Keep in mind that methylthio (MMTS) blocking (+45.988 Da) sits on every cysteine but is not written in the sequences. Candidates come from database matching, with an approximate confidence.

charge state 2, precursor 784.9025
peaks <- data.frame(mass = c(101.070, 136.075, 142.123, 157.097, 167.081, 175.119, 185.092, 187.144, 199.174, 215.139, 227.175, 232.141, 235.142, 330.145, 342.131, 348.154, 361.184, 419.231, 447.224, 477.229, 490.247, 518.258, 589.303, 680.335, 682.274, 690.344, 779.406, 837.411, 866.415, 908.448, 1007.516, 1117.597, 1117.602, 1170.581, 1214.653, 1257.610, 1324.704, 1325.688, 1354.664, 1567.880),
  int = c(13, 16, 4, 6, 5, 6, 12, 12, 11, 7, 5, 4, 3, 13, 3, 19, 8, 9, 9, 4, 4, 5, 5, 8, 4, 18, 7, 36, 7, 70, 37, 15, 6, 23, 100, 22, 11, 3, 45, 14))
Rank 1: ITPSYVAFTVEGER, probability 99%
PTMs: none | Calculated mass: 1567.7882 Da | Mass error: +1.4 ppm | Explained intensity: 62% | Bond coverage: 9 of 13 | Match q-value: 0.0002 | Protein: Endoplasmic reticulum chaperone BIP (hspa5, A0A3G2LMS4)
Annotation: 175.119 -> y_1; 361.184 -> y_3; 690.344 -> y_6; 837.411 -> y_7; 908.448 -> y_8; 1007.516 -> y_9; 1170.581 -> y_10; 1257.610 -> y_11; 1354.664 -> y_12; 215.139 -> b_2; 187.144 -> a_2; 157.097 -> int(PS-CO); 167.081 -> int(PS-H2O); 185.092 -> int(PS); 330.145 -> int(PSY-H2O); 348.154 -> int(PSY); 419.231 -> int(VAFT); 447.224 -> int(PSYV); 518.258 -> int(PSYVA); 136.075 -> imm(Y)
Probably mixed in: LIQPPIQVYGVEGR (2+, m/z 784.94): 227.175 -> b_2; 232.141 -> y_2; 680.335 -> y_6; 779.406 -> y_7; 1117.602 -> y_10; 1214.653 -> y_11

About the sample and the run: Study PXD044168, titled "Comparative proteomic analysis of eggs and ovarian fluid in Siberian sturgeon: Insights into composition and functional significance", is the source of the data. The sample under study is from Acipenser baerii. Peptides were generated by digestion with trypsin. Measured on Orbitrap Exploris 480.